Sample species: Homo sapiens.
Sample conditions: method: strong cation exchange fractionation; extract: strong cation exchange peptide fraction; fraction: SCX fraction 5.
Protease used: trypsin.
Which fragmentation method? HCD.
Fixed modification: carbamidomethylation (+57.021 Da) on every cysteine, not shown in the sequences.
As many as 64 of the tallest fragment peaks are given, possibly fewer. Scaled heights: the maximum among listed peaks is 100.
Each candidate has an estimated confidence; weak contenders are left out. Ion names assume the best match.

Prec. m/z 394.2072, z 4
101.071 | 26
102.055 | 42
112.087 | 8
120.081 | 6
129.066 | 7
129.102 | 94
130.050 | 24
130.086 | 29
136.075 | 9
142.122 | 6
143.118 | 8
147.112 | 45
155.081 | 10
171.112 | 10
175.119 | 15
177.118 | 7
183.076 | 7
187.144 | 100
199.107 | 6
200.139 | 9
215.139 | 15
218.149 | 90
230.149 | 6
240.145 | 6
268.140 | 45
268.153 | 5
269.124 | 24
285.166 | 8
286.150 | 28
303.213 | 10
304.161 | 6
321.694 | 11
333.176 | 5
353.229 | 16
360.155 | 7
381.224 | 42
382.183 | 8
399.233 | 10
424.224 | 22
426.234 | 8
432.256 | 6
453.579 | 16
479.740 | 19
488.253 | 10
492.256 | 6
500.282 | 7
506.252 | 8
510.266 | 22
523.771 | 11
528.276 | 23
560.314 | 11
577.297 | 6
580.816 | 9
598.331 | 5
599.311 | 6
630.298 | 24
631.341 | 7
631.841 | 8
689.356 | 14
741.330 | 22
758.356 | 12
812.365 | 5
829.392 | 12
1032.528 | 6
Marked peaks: {"147.112": "y1", "218.149": "y2", "333.176": "y3", "577.297": "y5", "424.224": "y7(2+)", "488.253": "y8(2+)", "523.771": "y9(2+)", "286.150": "b2", "399.233": "b3", "528.276": "b4", "599.311": "b5", "129.102": "y1-H2O", "130.086": "y1-NH3", "200.139": "y2-H2O", "479.740": "y8-NH3(2+)", "268.140": "b2-H2O", "269.124": "b2-NH3", "381.224": "b3-H2O", "510.266": "b4-H2O", "102.055": "a1", "500.282": "a4", "360.155": "int PFD", "101.071": "immonium Q", "112.087": "immonium R-NH3", "120.081": "immonium F"}
Best hit: ERIEAQNRPFDAK, almost certain
Modifications: none
Formula: C67H108N22O22
Theoretical neutral mass: 1572.8009 Da
Precursor mass error: -0.7 ppm
Bond coverage: 9 of 12
Organism: Homo sapiens
Precursor neutral mass: 1572.800 Da
Order not shown by the fragments: E1-R2, N7-R8, P9-F10